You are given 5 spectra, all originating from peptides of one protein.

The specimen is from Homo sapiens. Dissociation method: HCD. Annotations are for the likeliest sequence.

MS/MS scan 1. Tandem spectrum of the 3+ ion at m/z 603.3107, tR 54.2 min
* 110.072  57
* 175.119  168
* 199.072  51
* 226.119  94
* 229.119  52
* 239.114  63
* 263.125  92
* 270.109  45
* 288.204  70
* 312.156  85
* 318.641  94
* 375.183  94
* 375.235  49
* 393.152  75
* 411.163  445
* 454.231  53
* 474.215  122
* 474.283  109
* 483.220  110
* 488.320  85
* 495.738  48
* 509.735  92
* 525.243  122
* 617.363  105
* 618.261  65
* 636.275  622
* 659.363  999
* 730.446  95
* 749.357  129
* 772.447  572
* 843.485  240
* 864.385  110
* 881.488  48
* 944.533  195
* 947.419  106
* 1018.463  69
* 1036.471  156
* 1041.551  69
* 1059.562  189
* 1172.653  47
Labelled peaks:
175.119	y1
288.204	y2
474.283	y3
659.363	y5
772.447	y6
843.485	y7
944.533	y8
1059.562	y9
1172.653	y10
239.114	b2
411.163	b4
636.275	b6
318.641	b6++
749.357	b7
375.183	b7++
864.385	b8
483.220	b9++
1036.471	b10
1041.551	y9-H2O
393.152	b4-H2O
618.261	b6-H2O
947.419	b9-H2O
474.215	b9-H2O++
1018.463	b10-H2O
509.735	b10-H2O++
226.119	internal PQ
229.119	internal LD
270.109	internal GDP
454.231	internal DPQL
110.072	Imm-H
Putative peptide: HTGDPQLDTAIGQWLR (confident)

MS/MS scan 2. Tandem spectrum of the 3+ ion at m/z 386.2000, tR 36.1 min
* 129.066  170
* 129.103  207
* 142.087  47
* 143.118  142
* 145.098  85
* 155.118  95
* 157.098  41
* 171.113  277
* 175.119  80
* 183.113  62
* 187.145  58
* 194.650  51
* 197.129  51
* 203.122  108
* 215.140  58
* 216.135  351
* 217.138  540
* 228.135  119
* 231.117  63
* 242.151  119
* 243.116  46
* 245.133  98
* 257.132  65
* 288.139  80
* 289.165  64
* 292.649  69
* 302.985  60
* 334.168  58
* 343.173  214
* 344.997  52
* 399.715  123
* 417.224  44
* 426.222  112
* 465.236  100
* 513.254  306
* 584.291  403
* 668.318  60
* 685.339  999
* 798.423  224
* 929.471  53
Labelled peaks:
175.119	y1
289.165	y2
426.222	y3
513.254	y4
257.132	y4++
584.291	y5
292.649	y5++
685.339	y6
343.173	y6++
798.423	y7
399.715	y7++
929.471	y8
465.236	y8++
129.066	b2
228.135	b3
668.318	y6-NH3
334.168	y6-H2O++
129.103	internal GV-CO
157.098	internal GV
187.145	internal IT-CO
197.129	internal IT-H2O
203.122	internal VM-CO
215.140	internal IT
217.138	internal MI-CO
231.117	internal VM
245.133	internal MI
288.139	internal GVM
Putative peptide: AGVMITASHNR (fairly confident)

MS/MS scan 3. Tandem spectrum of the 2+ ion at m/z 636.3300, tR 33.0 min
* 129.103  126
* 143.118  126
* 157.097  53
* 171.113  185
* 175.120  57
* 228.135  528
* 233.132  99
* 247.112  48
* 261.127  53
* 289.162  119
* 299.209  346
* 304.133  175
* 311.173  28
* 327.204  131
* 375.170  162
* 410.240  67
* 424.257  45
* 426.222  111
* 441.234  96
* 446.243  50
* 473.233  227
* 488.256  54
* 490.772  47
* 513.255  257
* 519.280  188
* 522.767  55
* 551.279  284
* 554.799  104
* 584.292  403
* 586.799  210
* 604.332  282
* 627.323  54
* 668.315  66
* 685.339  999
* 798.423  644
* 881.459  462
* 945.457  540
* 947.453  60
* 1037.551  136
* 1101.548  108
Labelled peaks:
175.120	y1
289.162	y2
426.222	y3
513.255	y4
584.292	y5
685.339	y6
798.423	y7
945.457	y8
473.233	y8++
522.767	y9++
1101.548	y10
551.279	y10++
586.799	y11++
171.113	b2
228.135	b3
327.204	b4
668.315	y6-NH3
881.459	y8-CH4SO
441.234	y8-CH4SO++
490.772	y9-CH4SO++
1037.551	y10-CH4SO
519.280	y10-CH4SO++
554.799	y11-CH4SO++
410.240	b5-CH4SO
143.118	a2
299.209	a4
604.332	prec-CH4SO++
627.323	prec-H2O++
129.103	internal GV-CO
157.097	internal GV
233.132	internal M(+15.99)I-CO
247.112	internal VM(+15.99)
261.127	internal M(+15.99)I
304.133	internal GVM(+15.99)
375.170	internal AGVM(+15.99)
Putative peptide: VAGVM(+15.99)ITASHNR (confident)

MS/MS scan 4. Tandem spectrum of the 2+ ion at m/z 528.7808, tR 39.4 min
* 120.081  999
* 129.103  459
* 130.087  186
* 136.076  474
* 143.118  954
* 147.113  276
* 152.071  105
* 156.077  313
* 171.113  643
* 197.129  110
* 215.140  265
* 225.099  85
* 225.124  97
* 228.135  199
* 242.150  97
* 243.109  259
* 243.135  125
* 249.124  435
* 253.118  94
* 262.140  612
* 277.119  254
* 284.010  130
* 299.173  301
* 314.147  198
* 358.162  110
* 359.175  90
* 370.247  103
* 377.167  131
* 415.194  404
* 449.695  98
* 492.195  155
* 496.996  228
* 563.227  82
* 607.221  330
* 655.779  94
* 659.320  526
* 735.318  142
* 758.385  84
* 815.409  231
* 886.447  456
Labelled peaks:
156.077	y1
243.109	y2
314.147	y3
415.194	y4
659.320	y6
758.385	y7
815.409	y8
886.447	y9
171.113	b2
242.150	b3
299.173	b4
225.099	y2-H2O
143.118	a2
197.129	internal IT-H2O
215.140	internal IT
228.135	internal VAG
359.175	internal AGVM
Putative peptide: AVAGVMITASH (confident)

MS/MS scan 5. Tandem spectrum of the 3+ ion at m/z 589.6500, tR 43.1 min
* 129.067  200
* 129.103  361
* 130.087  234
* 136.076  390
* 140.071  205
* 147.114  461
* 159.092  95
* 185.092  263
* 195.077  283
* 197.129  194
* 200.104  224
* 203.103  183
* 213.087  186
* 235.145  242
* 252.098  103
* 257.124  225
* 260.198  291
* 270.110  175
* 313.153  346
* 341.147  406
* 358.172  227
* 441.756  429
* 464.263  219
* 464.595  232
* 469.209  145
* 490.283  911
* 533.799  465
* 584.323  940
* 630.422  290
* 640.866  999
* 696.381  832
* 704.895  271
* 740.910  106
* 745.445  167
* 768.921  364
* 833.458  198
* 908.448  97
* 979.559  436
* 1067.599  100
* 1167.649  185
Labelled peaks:
147.114	y1
260.198	y2
630.422	y5
745.445	y6
441.756	y7++
979.559	y8
490.283	y8++
533.799	y9++
1167.649	y10
584.323	y10++
640.866	y11++
704.895	y12++
768.921	y14++
129.103	y1-H2O
130.087	y1-NH3
696.381	y12-NH3++
213.087	b2-H2O
270.110	b3-H2O
341.147	b4-H2O
469.209	b5-H2O
203.103	a2
129.067	internal GA
185.092	internal SP
200.104	internal AQ
257.124	internal GAQ
358.172	internal TGAQ
Putative peptide: ETGAQITSPHDKEILK (confident)

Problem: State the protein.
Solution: Glucose 1,6-bisphosphate synthase (PGM2L1, Q6PCE3).

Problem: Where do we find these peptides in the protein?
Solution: HTGDPQLDTAIGQWLR (19-34), AVAGVMITASH (166-176), VAGVMITASHNR (167-178), AGVMITASHNR (168-178), ETGAQITSPHDKEILK (189-204).

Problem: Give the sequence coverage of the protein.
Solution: A total of 45 of 622 residues (7%).